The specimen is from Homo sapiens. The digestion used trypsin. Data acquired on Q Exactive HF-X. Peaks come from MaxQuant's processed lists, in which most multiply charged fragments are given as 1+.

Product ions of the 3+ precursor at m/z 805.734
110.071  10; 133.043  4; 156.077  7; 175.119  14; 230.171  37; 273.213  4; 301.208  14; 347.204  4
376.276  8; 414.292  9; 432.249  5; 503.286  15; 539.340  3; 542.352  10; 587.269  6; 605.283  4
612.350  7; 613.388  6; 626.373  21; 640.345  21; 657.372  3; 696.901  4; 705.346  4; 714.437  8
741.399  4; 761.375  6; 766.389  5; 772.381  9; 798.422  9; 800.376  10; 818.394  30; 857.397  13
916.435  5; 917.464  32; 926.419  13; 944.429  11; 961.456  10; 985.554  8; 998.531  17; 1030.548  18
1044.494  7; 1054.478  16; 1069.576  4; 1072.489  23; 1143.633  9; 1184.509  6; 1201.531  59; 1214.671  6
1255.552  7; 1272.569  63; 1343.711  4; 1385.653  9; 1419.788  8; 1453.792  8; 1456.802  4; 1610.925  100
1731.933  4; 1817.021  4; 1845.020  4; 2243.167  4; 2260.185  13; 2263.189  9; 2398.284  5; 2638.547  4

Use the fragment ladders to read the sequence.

For the precursor at m/z 805.734 in charge state 3+, the neutral mass is 2414.180 Da.

y series (read from the C-terminus; start 19.018, water plus a proton):
y1 175.119: +156.101 = R
y 605.283: +430.164 = an unread stretch
y 761.375: +156.092 = a gap that fits R, or G + V (order open)
y 818.394: +57.019 = G
y 917.464: +99.070 = V
y 1030.548: +113.084 = L/I
y 1143.633: +113.085 = L/I
y 1214.671: +71.038 = A
y 1343.711: +129.040 = E
How far from the last y ion to MH+? 1071.48 = an unread stretch

In the b series, reading runs from the N-terminus and begins at a proton (1.007):
b1 301.208: +300.201 = A with the terminal +229.16
b2 432.249: +131.041 = M
b3 503.286: +71.037 = A
b4 640.345: +137.059 = H
b5 800.376: +160.031 = C(+57.02)
b6 857.397: +57.021 = G
b7 944.429: +87.032 = S
b8 1072.489: +128.060 = Q
b9 1201.531: +129.042 = E
b10 1272.569: +71.038 = A
b11 1385.653: +113.084 = L/I

From these steps alone: [TMT6plex]-AMAHC[Carbamidomethyl]GSQEALLVG[156.092][430.164]R. L is written for L/I.

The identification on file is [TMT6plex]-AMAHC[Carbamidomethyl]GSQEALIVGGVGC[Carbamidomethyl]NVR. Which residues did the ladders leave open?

- GV: calculated 156.090, observed 156.092
- GC[Carbamidomethyl]NV: calculated 430.163, observed 430.164
Calculated mass 2414.182 Da; observed 2414.180 Da.

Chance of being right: 99%
Annotated peaks: 110.071: immonium H | 133.043: immonium C(cam) | 175.119: y1 | 230.171: intact tag | 273.213: a1 | 301.208: b1 | 432.249: b2 | 503.286: b3 | 605.283: y5 | 612.350: a4 | 640.345: b4 | 761.375: y7 | 772.381: a5 | 800.376: b5 | 818.394: y8 | 857.397: b6 | 916.435: a7 | 917.464: y9 | 926.419: b7-H2O | 944.429: b7 | 1030.548: y10 | 1044.494: a8 | 1054.478: b8-H2O | 1072.489: b8 | 1143.633: y11 | 1184.509: b9-NH3 | 1201.531: b9 | 1214.671: y12 | 1255.552: b10-NH3 | 1272.569: b10 | 1343.711: y13 | 1385.653: b11